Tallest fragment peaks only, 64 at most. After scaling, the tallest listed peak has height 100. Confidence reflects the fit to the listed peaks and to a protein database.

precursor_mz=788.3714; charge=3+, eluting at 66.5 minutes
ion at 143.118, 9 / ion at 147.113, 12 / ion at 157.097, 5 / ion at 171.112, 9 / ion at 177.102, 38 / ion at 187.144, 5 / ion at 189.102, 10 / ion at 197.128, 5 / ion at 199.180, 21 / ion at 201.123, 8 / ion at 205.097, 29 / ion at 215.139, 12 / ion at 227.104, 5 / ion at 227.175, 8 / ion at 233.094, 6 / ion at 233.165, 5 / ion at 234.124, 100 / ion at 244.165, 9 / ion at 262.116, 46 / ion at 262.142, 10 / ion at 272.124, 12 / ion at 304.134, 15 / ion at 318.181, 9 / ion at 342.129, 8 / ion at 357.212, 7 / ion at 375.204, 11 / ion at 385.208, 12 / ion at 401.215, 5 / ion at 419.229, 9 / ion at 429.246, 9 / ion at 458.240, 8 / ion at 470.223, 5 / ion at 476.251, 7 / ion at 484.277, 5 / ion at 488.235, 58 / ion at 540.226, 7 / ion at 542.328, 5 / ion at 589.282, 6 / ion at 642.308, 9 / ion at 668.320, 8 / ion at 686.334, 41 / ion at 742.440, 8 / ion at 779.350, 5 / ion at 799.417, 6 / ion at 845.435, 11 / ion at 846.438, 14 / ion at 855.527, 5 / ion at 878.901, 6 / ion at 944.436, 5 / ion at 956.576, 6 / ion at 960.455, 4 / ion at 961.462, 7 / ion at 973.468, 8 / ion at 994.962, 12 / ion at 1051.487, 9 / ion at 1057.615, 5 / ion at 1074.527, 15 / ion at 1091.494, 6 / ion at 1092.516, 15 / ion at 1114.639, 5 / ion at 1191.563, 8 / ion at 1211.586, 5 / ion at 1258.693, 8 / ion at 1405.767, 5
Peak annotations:
* 147.113 = y1
* 187.144 = int. IT-CO
* 197.128 = int. IT-H2O
* 201.123 = int. SL
* 215.139 = int. IT
* 227.104 = int. PE
* 233.094 = int. TM
* 234.124 = a2
* 262.116 = b2
* 262.142 = y2
* 304.134 = int. TMA
* 342.129 = int. PED
* 375.204 = b3
* 385.208 = int. SSLP
* 458.240 = b4-H2O
* 470.223 = y4-H2O
* 476.251 = b4
* 488.235 = y4
* 540.226 = int. PTPED
* 589.282 = y5
* 668.320 = y6-H2O
* 686.334 = y6
* 799.417 = y7
* 878.901 = y16++
* 944.436 = y17++
* 973.468 = y9
* 994.962 = y18++
* 1051.487 = b19++
* 1074.527 = y10
* 1211.586 = y11
Putative peptide: (+57.02)-GFITMALNSC(+57.02)HTSSLPTPEDK
Confidence: 65%
Alternative assignments: nothing close

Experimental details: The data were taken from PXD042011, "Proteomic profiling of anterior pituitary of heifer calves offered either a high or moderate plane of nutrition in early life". Taxonomy: Bos taurus. Conditions of this sample: material: anterior pituitary; treatment: high plane of nutrition; time: 21 weeks of age. Digestion: trypsin. The spectra come from Q Exactive HF, and fragmentation was by HCD.